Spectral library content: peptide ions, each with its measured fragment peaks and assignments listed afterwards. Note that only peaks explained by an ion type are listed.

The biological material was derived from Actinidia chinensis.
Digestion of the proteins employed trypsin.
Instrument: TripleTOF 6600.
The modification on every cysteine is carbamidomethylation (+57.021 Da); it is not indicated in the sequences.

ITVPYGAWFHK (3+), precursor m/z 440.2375
'136.0734','468' = Imm-Y
'147.1155','468' = y1
'173.1310','1560' = int TV-28
'187.1421','1560' = a2
'197.1308','624' = b2-18
'201.1246','624' = int TV
'215.1416','624' = b2
'296.2024','780' = b3-18
'503.2515','9999' = y8^2+
'552.7911','3899' = y9^2+
'603.3163','2027' = y10^2+
'617.3223','477' = y4
'688.3538','468' = y5
'745.3779','1247' = y6
'908.4396','1092' = y7
'1005.4983','3852' = y8
Reliability: 0.99

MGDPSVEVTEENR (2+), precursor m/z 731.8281
'189.0713','478' = b2
'289.1596','478' = y2
'304.1004','1194' = b3
'401.1449','478' = b4
'418.2035','716' = y3
'488.1733','1034' = b5
'547.2462','1433' = y4
'571.2771','956' = y10-18^2+
'580.2847','6020' = y10^2+
'587.2514','2627' = b6
'648.2934','4553' = y5
'716.2904','1911' = b7
'723.3123','1672' = precursor-17^2+
'747.3601','4397' = y6
'815.3553','716' = b8
'876.4063','9999' = y7
'916.3948','956' = b9
'975.4755','1911' = y8
'1045.4504','716' = b10
'1062.5020','956' = y9
'1159.5603','3696' = y10
'1331.6277','716' = y12
Reliability: 0.99

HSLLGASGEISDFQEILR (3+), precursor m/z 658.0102
'102.0546','426' = Imm-E
'120.0788','608' = Imm-F
'175.1187','1095' = y1
'288.2029','1069' = y2
'401.2857','669' = y3
'426.7122','608' = b9^2+
'451.2668','731' = b4
'483.2618','669' = b10^2+
'508.2856','548' = b5
'526.7688','426' = b11^2+
'530.3256','1411' = y4
'579.3283','940' = b6
'641.3680','304' = y5-17
'648.3416','346' = b7-18
'666.3568','1156' = b7
'705.3671','487' = b8-18
'723.3738','1217' = b8
'805.4615','3042' = y6
'824.4299','304' = a9
'834.4156','669' = b9-18
'852.4221','8329' = b9
'920.4835','3039' = y7
'965.5062','1645' = b10
'989.5019','776' = y8-18
'1007.5159','9999' = y8
'1102.5846','308' = y9-18
'1120.5977','1461' = y9
'1167.5712','1296' = b12
'1314.6455','673' = b13
Reliability: 0.99